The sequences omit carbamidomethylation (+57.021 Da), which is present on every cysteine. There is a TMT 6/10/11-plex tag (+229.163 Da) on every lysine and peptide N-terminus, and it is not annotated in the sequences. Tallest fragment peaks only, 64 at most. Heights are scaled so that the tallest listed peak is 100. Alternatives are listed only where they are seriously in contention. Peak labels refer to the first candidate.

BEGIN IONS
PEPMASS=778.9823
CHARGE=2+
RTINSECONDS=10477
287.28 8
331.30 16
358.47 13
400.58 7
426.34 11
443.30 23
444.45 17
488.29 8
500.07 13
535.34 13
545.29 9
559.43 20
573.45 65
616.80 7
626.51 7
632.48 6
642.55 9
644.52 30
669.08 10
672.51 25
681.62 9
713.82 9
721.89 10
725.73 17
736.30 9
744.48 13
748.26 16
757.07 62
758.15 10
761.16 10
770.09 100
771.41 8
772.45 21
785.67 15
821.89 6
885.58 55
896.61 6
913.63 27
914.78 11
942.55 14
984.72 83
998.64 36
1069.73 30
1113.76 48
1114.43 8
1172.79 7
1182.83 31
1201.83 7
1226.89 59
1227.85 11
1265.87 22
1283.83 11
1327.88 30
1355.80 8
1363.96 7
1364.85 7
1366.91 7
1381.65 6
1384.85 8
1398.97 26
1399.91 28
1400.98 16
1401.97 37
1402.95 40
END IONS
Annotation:
488.29 → y4
559.43 → y5
672.51 → y6
785.67 → y7
913.63 → y8
984.72 → y9
1113.76 → y10
1226.89 → y11
331.30 → b1
573.45 → b3
644.52 → b4
772.45 → b5
885.58 → b6
998.64 → b7
1069.73 → b8
1182.83 → b9
1283.83 → b10
896.61 → y8-NH3
426.34 → b2-H2O
626.51 → b4-H2O
1265.87 → b10-H2O
545.29 → a3
744.48 → a5
770.09 → prec-H2O^2+
914.78 → y8 13C
1227.85 → y11 13C
Proposed peptide: TLEAQIIALTVR [0.99]
Molecular formula: C67[13C]4H126N17[15N]O20
Calculated mass: 1555.9500 Da
Mass error: +0.0 ppm
Bonds covered: 10 of 11
Source protein: Small ribosomal subunit protein uS15m (Mrps15, Q9DC71)
Protein positions: 125-136
Measured neutral mass: 1555.950 Da

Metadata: The sample originates from Mus musculus. Biotinylated probe pulldowns from NIH3T3 cell lysates; on-bead reduction, alkylation and trypsin digestion; C18 stage-tip desalting; TMT6/TMT10 labelling or label-free; Orbitrap Eclipse with real-time search and Q Exactive HF. Sample details: strain: NIH3T3; material: cell lysate; extract: biotinylated 20(S)-hydroxycholesterol probe pulldown; method: TMT10plex labelling, real-time search. Digestion protease: trypsin. Acquired with CID fragmentation. Fragment tolerance: 0.5 m/z.